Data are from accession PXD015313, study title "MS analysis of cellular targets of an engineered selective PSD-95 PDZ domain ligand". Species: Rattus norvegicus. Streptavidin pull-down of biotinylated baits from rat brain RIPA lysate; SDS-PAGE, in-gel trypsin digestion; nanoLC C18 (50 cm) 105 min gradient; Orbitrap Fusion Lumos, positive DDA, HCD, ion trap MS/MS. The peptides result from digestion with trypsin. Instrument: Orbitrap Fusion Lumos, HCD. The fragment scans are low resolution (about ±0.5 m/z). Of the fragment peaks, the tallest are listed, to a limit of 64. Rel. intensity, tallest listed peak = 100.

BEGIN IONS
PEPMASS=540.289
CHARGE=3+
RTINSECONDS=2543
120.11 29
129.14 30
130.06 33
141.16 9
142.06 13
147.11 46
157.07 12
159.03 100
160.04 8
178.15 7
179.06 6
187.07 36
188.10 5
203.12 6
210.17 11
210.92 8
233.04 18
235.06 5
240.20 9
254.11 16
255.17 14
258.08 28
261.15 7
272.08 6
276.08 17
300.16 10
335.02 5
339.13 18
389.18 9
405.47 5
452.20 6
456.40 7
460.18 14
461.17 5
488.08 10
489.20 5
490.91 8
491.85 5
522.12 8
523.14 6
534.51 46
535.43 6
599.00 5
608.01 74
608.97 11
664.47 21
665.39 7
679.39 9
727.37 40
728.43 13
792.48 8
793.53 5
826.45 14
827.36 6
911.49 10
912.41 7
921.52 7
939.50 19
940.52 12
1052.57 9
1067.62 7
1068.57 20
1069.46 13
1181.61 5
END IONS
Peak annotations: 147.11 -> y(1)+ +K, 679.39 -> y(5)+, 792.48 -> y(6)+ +I, 921.52 -> y(7)+ +E, 187.07 -> b(1)+ +[Carbamidomethyl]-E, 129.14 -> y(1)-H2O+, 130.06 -> y(1)-NH3+, 258.08 -> y(2)-NH3+, 452.20 -> y(7)-H2O++, 159.03 -> a(1)+, 534.51 -> parent-H2O+++, 120.11 -> imm F, 793.53 -> y(6)+ M+1
Candidates:
* [Carbamidomethyl]-ENLRQEIEKFQK | likely
* E[Carbamidomethyl]NLRQEIEKFQK | long shot
The fragments leave the site open.
Organism: Rattus norvegicus | Precursor neutral mass: 1617.845 Da